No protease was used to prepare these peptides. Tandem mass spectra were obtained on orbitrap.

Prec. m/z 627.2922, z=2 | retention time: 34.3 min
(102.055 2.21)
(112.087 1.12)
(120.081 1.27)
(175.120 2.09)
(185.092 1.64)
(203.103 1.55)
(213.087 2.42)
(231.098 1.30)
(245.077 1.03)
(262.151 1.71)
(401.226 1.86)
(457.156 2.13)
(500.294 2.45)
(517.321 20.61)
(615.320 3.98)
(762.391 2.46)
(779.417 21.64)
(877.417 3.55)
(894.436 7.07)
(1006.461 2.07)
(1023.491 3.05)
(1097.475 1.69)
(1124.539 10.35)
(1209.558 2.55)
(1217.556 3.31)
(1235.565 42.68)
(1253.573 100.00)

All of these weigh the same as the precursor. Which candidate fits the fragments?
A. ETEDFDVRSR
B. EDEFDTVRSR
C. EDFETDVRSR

A, peptide ETEDFDVRSR.

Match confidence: 0.99
Matched peaks: {"102.055": "a1+", "112.087": "immonium R-NH3", "120.081": "immonium F", "175.120": "y1+", "203.103": "a2+", "213.087": "b2-H2O+", "231.098": "b2+", "262.151": "y2+", "401.226": "y3-NH3+", "457.156": "b4-H2O+", "500.294": "y4-NH3+", "517.321": "y4+", "615.320": "y5-NH3+", "762.391": "y6-NH3+", "779.417": "y6+", "877.417": "y7-NH3+", "1006.461": "y8-NH3+", "1023.491": "y8+", "1124.539": "y9+", "1253.573": "precursor+"}